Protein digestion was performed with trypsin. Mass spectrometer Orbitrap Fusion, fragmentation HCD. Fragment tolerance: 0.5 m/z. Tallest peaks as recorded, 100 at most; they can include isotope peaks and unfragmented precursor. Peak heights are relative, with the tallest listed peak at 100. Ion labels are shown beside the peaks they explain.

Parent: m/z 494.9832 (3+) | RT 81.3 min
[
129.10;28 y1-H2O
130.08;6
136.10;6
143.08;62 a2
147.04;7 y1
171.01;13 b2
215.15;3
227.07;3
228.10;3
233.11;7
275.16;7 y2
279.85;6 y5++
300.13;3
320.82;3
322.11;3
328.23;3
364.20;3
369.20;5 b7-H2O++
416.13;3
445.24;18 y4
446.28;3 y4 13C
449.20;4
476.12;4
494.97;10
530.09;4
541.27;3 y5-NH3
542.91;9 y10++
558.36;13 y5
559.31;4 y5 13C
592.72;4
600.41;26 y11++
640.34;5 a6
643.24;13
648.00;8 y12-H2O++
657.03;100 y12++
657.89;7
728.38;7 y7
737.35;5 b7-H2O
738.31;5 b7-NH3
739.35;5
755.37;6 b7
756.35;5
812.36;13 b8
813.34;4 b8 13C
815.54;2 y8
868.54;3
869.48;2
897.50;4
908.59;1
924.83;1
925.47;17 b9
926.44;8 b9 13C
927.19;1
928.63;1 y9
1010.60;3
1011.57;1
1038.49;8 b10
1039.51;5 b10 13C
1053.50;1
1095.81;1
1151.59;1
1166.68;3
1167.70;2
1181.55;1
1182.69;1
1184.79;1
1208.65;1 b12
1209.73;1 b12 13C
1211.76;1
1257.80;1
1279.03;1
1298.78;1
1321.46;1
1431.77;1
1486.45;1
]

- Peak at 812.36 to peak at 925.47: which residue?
  The residue matching the gap of 113.11 is leucine or isoleucine (L/I), residue mass 113.08.

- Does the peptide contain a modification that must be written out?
  No, none to report.

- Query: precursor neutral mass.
  Evaluating 3 × (m/z − 1.00728) gives 1481.928 Da.

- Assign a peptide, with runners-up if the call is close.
  GLLDRLSGLLGLKK
Probability correct: 0.99

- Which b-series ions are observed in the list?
  b2, b7, b8, b9, b10 and b12.